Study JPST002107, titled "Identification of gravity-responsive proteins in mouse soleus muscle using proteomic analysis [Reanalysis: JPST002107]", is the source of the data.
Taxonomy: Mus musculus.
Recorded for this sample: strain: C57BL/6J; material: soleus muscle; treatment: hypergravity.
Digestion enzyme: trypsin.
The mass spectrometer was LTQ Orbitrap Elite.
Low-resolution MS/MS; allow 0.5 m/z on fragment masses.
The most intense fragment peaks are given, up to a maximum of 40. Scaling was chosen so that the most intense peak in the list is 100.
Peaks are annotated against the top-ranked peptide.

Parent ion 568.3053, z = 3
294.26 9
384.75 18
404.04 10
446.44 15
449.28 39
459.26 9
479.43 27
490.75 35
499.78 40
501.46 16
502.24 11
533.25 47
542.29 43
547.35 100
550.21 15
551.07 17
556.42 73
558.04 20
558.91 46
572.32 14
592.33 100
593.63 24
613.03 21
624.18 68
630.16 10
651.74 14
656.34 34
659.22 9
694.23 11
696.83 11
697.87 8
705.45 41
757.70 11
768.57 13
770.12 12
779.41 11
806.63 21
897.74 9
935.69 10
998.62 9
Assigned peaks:
| m/z | ion |
|---|---|
| 294.26 | y(2) |
| 479.43 | y(4) |
| 592.33 | y(5) |
| 806.63 | y(7) |
| 404.04 | y(7)(2+) |
| 935.69 | y(8) |
| 533.25 | y(9)(2+) |
| 542.29 | b(5) |
| 768.57 | b(7) |
| 384.75 | b(7)(2+) |
| 449.28 | b(8)(2+) |
| 998.62 | b(9) |
| 499.78 | b(9)(2+) |
| 556.42 | b(10)(2+) |
| 613.03 | b(11)(2+) |
| 547.35 | b(10)-H2O(2+) |
| 770.12 | b(14)-H2O(2+) |
| 705.45 | y(6) or b(13)(2+) |
Likeliest peptide: (cam)-LKGADPEETILNAFK
Certainty: 30%
Other contenders: LK(cam)GADPEETILNAFK (25%); LKGAD(cam)PEETILNAFK (15%)
Positional isomers that this scan does not fully resolve.
Observed mass: 1701.894 Da